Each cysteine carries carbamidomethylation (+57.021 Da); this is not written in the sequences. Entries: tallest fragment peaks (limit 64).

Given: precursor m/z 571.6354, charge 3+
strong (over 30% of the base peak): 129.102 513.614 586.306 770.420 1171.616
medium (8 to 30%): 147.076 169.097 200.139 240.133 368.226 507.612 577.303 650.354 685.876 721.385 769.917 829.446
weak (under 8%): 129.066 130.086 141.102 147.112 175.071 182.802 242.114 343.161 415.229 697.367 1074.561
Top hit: SSPAAKPGSTPSRPSSAK
Confidence: high
Not ruled out: n/a
PTMs: none
Elemental formula: C71H121N23O26
Mass error: -0.5 ppm
Intensity explained: 96%
Bonds covered: 8 of 17
Organism: Homo sapiens
Precursor neutral mass: 1711.884 Da
Peaks accounted for: y1 147.112, y8 829.446, y8^2 415.229, y11 1074.561, y12 1171.616, y12^2 586.306, y13^2 650.354, y14^2 685.876, y15^2 721.385, y16^2 769.917, y16^3 513.614, b2 175.071, b4 343.161, y1-18 129.102, y1-17 130.086, y2-18 200.139, y12-18^2 577.303, a2 147.076, internal-PA-28 141.102, internal-PA 169.097, internal-PAA 240.133, internal-PGS 242.114, internal-PAAK 368.226, y16^2 iso1 770.420

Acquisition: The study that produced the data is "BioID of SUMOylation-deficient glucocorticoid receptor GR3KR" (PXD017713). The sample was obtained from Homo sapiens. Recorded for this sample: strain: Flp-In 293 T-REx; material: cells; genotype: BirA*-GR3KR SUMOylation-deficient glucocorticoid receptor (K277,293,703R), tetracycline-inducible; treatment: vehicle (ethanol); time: 6 h; extract: Strep-Tactin biotin pull-down. Digestion enzyme: trypsin. The peptide ions were fragmented by HCD; the mass spectrometer was LTQ Orbitrap Elite.